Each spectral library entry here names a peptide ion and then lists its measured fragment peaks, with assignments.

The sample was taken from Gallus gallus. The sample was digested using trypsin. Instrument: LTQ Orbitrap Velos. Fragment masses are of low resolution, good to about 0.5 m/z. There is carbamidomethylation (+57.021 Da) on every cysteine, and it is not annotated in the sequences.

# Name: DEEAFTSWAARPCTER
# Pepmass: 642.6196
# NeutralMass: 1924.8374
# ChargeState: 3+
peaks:
[217.0, 89] <a2>,
[245.0, 121] <b2>,
[356.2, 24] <b3-H2O>,
[374.2, 84] <b3>,
[409.5, 29],
[410.1, 62],
[427.1, 19],
[445.2, 180] <b4>,
[446.1, 30] <b4 isotope>,
[481.1, 66],
[484.3, 18],
[549.3, 22],
[550.2, 31],
[556.3, 17],
[559.5, 20],
[564.2, 24],
[573.6, 23],
[574.2, 126] <b5-H2O or y9++>,
[575.6, 36],
[577.1, 22],
[581.4, 20],
[588.6, 20],
[589.7, 50],
[592.3, 79] <b5>,
[598.5, 30],
[599.6, 16],
[600.7, 22],
[601.6, 26],
[603.2, 33],
[604.2, 28],
[606.4, 67],
[607.4, 85],
[608.2, 30],
[610.3, 36],
[611.4, 34],
[612.4, 34],
[613.3, 381],
[615.0, 17],
[615.7, 47],
[616.6, 21],
[617.7, 201] <y10++>,
[662.4, 122] <y5>,
[663.4, 40] <y5 isotope>,
[664.3, 18],
[668.1, 567] <y11++>,
[669.1, 62],
[693.4, 33] <b6>,
[732.8, 91] <y12-H2O++ or y12-NH3++>,
[741.9, 951] <y12++>,
[765.3, 18],
[768.0, 37],
[768.6, 27],
[777.2, 664] <y13++>,
[778.1, 119],
[787.6, 19],
[799.2, 18],
[805.9, 17],
[832.7, 72],
[833.7, 26],
[840.5, 19],
[841.9, 999] <y14++>,
[848.2, 25],
[857.0, 22],
[862.5, 20]
END
Certainty: firm, 99%

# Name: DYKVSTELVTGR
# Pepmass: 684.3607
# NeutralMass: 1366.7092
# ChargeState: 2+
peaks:
[251.1, 47] <a2>,
[292.0, 88],
[333.3, 115] <y3>,
[341.2, 47],
[355.2, 44],
[359.2, 58],
[389.3, 45] <b3-H2O>,
[407.2, 38] <b3>,
[429.2, 140],
[432.4, 74] <y4>,
[478.4, 39] <a4>,
[488.3, 217] <b4-H2O>,
[489.3, 60],
[506.3, 322] <b4>,
[507.2, 103] <b4 isotope>,
[512.7, 38],
[527.3, 50],
[528.4, 40],
[539.3, 33],
[545.4, 612] <y5>,
[546.1, 61],
[546.7, 37],
[562.4, 51],
[575.3, 49] <b5-H2O>,
[593.2, 55],
[603.7, 37],
[612.3, 37],
[618.0, 158] <y11-H2O++>,
[622.4, 36],
[623.5, 40],
[627.1, 822] <y11++>,
[629.2, 50],
[630.3, 46],
[631.4, 34],
[632.4, 112],
[635.5, 34],
[637.4, 39],
[639.4, 52],
[640.4, 66],
[641.4, 63],
[643.9, 49],
[644.9, 40],
[645.7, 37],
[647.5, 41],
[649.0, 83],
[653.0, 64],
[654.2, 82],
[655.4, 36],
[656.5, 35],
[657.5, 83] <y6-NH3>,
[705.4, 41],
[707.5, 41],
[772.5, 37],
[775.5, 155] <y7>,
[776.6, 84] <y7 isotope>,
[805.6, 41],
[811.2, 38],
[823.5, 50] <b7>,
[826.7, 43],
[862.5, 999] <y8>,
[863.5, 355] <y8 isotope>,
[936.6, 35] <b8>,
[961.6, 501] <y9>,
[962.6, 278] <y9 isotope>
END
Certainty: firm, 99%